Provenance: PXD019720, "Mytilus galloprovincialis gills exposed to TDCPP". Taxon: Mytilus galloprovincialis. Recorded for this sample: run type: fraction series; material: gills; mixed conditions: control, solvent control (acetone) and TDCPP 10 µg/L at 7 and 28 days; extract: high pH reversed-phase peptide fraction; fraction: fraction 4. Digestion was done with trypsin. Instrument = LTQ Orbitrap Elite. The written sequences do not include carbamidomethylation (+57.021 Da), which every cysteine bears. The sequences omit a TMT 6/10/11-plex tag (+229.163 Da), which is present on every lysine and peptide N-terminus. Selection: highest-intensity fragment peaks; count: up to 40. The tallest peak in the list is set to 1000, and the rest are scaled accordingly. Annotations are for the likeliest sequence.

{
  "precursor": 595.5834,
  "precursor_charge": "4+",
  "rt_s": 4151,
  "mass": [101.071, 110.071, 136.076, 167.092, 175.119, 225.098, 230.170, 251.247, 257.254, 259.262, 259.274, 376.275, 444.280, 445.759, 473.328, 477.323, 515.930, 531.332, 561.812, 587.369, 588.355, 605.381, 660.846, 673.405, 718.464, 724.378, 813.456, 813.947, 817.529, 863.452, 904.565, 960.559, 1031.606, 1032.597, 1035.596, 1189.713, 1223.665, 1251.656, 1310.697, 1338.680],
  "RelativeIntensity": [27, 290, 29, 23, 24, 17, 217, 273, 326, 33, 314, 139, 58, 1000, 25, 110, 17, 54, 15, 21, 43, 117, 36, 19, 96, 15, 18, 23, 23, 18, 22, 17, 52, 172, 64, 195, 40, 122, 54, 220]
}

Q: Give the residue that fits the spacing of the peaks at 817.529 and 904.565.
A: Between the peaks lies a gap of 87.036, matching serine (S), for which the residue mass is 87.032.

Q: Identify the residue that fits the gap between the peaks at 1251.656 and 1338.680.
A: Measured gap 87.024 versus residue mass 87.032: a match to serine (S).

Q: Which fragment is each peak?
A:
376.275: y1 +K
477.323: y2 +T
605.381: y3 +Q
718.464: y4 +I
817.529: y5 +V
904.565: y6 +S
561.812: b6^2
1251.656: b7 +E
1338.680: b8 +S
587.369: y3-H2O
588.355: y3-NH3
660.846: b8-H2O^2
1223.665: a7
1310.697: a8
101.071: imm Q
110.071: imm H
136.076: imm Y
230.170: tag ion

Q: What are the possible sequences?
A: EKYGEGESHSVIQTK
ID confidence: near certain, 99%

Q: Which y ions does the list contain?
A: y1, y2, y3, y4, y5 and y6.